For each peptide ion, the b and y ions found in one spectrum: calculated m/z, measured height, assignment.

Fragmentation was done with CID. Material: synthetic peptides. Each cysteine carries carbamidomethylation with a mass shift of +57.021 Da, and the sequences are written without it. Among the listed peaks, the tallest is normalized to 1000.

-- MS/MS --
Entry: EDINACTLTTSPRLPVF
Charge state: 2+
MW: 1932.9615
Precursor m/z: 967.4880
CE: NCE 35
          mz    abundance          Ion
     362.207           50           y3
     458.766           20         y8^2
     475.292           30           y4
     616.356           10        y11^2
     631.393           30           y5
     696.371           20        y12^2
     728.445         1000           y6
     730.346           20        b13^2
     731.890           10        y13^2
     786.888           60        b14^2
     788.911           30        y14^2
     804.319           40           b7
     815.477          730           y7
     835.414           30        b15^2
     845.453           20        y15^2
     884.949          120        b16^2
     902.967           10        y16^2
     916.525          360           y8
     917.403          130           b8
    1018.451           80           b9
    1119.499          110          b10
    1130.657          130          y10
    1206.531          120          b11
    1459.685           40          b13
    1572.769          150          b14

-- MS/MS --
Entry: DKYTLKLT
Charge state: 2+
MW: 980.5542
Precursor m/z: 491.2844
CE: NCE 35
          mz    abundance          Ion
     233.150          180           y2
     244.129           60           b2
     311.166           10         b5^2
     361.245          100           y3
     375.213           20         b6^2
     407.193           50           b3
     431.755         1000         b7^2
     433.771           20         y7^2
     474.329          130           y4
     508.240           20           b4
     575.376           70           y5
     621.324          220           b5
     738.440          200           y6
     749.419          560           b6
     862.503          110           b7

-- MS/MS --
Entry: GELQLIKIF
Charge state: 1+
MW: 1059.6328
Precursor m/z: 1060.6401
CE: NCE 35
          mz    abundance          Ion
     300.155           10           b3
     407.265           30           y3
     520.349           20           y4
     541.298          100           b5
     633.433           30           y5
     654.382          230           b6
     782.477           50           b7
     874.576           40           y7
     895.561         1000           b8

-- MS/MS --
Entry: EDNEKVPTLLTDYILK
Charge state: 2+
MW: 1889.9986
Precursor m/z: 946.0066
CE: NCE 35
          mz    abundance          Ion
     488.162           50           b4
     536.344           80           y4
     616.257           50           b5
     651.371           20           y5
     702.429           30        y12^2
     715.326          290           b6
     752.419           40           y6
     759.870           10        b13^2
     816.412           10        b14^2
     823.972           40        y14^2
     865.503           60           y7
     872.954           10        b15^2
     881.485           40        y15^2
     978.587           20           y8
    1026.510           20           b9
    1079.635           20           y9
    1139.594           20          b10
    1176.688         1000          y10
    1275.756          190          y11
    1355.669           50          b12
    1403.851           40          y12
    1631.816           20          b14

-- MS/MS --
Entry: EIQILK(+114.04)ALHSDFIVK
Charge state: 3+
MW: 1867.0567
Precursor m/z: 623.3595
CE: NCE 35
          mz    abundance          Ion
     243.134           20           b2
     354.700           40         y6^2
     371.193           20           b3
     423.229           80         y7^2
     479.771           40         y8^2
     484.277           20           b4
     506.334           30           y4
     515.290          200         y9^2
     580.843           50         b9^2
     597.361           30           b5
     636.359          540        y10^2
     692.901         1000        y11^2
     708.393           40           y6
     749.443          360        y12^2
     813.472          370        y13^2
     845.452           40           y7
     861.483           10        b14^2

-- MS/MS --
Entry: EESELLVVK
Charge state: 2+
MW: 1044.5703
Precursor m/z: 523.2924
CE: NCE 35
          mz    abundance          Ion
     246.181          829           y2
     259.092           49           b2
     345.250          927           y3
     346.124          171           b3
     394.250          390         y7^2
     458.334         1000           y4
     475.167           73           b4
     571.418          854           y5
     588.251           49           b5
     700.460          146           y6
     701.335           73           b6
     787.492          317           y7
     800.404           73           b7
     899.472          122           b8
     916.535           98           y8

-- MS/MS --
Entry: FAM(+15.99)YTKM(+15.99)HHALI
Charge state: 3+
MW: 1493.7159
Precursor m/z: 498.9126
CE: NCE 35
          mz    abundance          Ion
     219.113           80           b2
     245.186           30           y2
     366.148           50           b3
     369.192           20         y6^2
     433.239           20         y7^2
     453.282           40           y4
     483.763          140         y8^2
     521.728           20         b8^2
     565.295          210         y9^2
     590.341           80           y5
     625.776          270        b10^2
     630.259           80           b5
     638.812          390        y10^2
     674.331          350        y11^2
     682.318         1000        b11^2

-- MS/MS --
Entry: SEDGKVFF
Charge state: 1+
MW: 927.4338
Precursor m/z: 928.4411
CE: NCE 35
          mz    abundance          Ion
     332.109           20           b3
     389.130           60           b4
     517.225          340           b5
     540.318           20           y4
     597.340          100           y5
     616.294         1000           b6
     712.366          110           y6
     763.362          790           b7

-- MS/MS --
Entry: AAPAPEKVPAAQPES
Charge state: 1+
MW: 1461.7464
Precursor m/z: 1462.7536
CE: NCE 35
          mz    abundance          Ion
     537.267           10           b6
     665.362           60           b7
     699.331          300           y7
     764.430          800           b8
     798.399           80           y8
     861.483          130           b9
     926.494          110           y9
     932.520           80          b10
    1003.557          260          b11
    1131.616         1000          b12
    1152.589          520          y11
    1223.627           30          y12
    1228.668           20          b13
    1320.679          690          y13
    1357.711          320          b14
    1391.717           20          y14

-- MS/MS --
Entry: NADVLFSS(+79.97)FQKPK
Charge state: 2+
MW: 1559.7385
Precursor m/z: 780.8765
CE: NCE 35
          mz    abundance          Ion
     244.166          170           y2
     301.114           60           b3
     372.261          110           y3
     400.183          160           b4
     407.697           20         y6^2
     451.213           20         y7^2
     500.319           80           y4
     513.267          180           b5
     524.747           20         y8^2
     581.289           60         y9^2
     630.823          130        y10^2
     647.388          120           y5
     659.297           30        b11^2
     660.335          170           b6
     688.336          280        y11^2
     707.824           50        b12^2
     723.855         1000        y12^2
     747.367           60           b7
     814.386          120           y6
     901.418          100           y7
     914.366           20           b8
    1048.486          170           y8
    1061.434           20           b9
    1161.570          110           y9
    1189.493           60          b10
    1260.639           30          y10
    1317.588          190          b11
    1414.640           20          b12

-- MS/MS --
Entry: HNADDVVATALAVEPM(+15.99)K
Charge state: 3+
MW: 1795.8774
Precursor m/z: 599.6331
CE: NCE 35
          mz    abundance          Ion
     260.625           23         y4^2
     376.172           23         b7^2
     391.201          398           y3
     402.220           34         y7^2
     411.691           45         b8^2
     437.739           57         y8^2
     462.215           91         b9^2
     497.733          386        b10^2
     520.244          568           y4
     523.781           45        y10^2
     553.200           57           b5
     554.275          830        b11^2
     573.315           91        y11^2
     589.794          852        b12^2
     619.312          614           y5
     639.328         1000        b13^2
     652.269           45           b6
     690.349          477           y6
     703.849          477        b14^2
     737.877           34        y14^2
     751.337           80           b7
     752.376           57        b15^2
     773.395           11        y15^2
     803.433          352           y7
     822.374           57           b8
     825.893          261        b16^2
     874.470           45           y8
     923.422           34           b9
     975.518           34           y9
     994.459          102          b10
    1107.543           23          b11
    1178.580           23          b12
    1277.648           23          b13

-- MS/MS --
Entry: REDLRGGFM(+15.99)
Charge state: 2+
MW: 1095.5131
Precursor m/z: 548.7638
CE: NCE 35
          mz    abundance          Ion
     335.685           71         b5^2
     401.178         1000           b3
     466.241          214         b8^2
     696.350          714           y6